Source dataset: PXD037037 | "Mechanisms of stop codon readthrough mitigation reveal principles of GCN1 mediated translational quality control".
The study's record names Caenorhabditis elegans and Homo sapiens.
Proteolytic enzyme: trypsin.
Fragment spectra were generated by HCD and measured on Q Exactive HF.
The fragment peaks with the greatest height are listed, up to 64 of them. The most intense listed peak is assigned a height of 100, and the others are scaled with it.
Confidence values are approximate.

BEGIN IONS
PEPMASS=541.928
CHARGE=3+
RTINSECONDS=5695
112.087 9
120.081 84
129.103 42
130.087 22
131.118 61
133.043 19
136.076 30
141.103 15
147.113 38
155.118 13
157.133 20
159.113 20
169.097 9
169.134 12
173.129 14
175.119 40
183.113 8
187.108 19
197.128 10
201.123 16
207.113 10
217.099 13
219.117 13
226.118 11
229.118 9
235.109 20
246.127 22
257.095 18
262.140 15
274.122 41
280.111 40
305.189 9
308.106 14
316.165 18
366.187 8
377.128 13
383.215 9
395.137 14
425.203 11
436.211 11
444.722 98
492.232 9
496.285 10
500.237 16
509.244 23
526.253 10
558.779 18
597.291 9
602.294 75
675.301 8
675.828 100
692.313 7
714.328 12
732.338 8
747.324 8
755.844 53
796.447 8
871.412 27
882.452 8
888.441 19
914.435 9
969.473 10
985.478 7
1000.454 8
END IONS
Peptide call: not identified